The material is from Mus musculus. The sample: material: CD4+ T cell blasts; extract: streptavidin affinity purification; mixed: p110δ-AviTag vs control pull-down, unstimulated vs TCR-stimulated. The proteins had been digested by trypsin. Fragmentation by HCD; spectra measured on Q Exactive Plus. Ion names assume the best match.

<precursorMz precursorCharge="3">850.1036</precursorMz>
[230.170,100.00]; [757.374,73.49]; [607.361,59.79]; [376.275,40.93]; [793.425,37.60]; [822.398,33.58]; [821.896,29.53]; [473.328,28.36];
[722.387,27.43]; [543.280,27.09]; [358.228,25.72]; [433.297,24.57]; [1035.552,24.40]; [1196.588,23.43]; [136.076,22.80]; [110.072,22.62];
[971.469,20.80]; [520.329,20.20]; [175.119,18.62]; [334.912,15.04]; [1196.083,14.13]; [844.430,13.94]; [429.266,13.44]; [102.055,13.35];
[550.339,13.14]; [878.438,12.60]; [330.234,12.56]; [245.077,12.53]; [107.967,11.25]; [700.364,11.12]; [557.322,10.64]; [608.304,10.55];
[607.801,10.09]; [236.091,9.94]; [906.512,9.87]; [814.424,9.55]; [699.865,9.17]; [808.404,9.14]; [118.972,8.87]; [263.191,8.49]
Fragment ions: Imm-E at 102.06 | intact tag at 230.17 | int. DE at 245.08 | a1 at 330.23 | b1 at 358.23 | y1 at 376.28 | b2 at 429.27 | y2 at 433.30 | y3 at 520.33 | b7^2 at 543.28 | b3 at 557.32 | y4 at 607.36 | b8^2 at 607.80 | b8^2 13C at 608.30 | b10^2 at 699.87 | b10^2 13C at 700.36 | y5 at 722.39 | b11^2 at 757.37 | y6 at 793.43 | b5 at 814.42 | b12^2 at 821.90 | b12^2 13C at 822.40 | parent-NH3^3 at 844.43 | b13^2 at 878.44 | y7 at 906.51 | b15^2 at 971.47 | y8 at 1035.55 | b8-H2O at 1196.59
Possible sequences:
#1 [TMT6plex]-QAQQERDELADEIAN[Deamidated]SSGK[TMT6plex]	firm, 99%
Modified residues: a TMT 6/10/11-plex tag on the N-terminus, deamidation on N15 and a TMT 6/10/11-plex tag on K19
Monoisotopic mass: 2547.2818 Da
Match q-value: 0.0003
Taxon: Mus musculus
Neutral mass: 2547.289 Da
Residues the ladder does not order: Q4-E5, R6-D7, L9-A10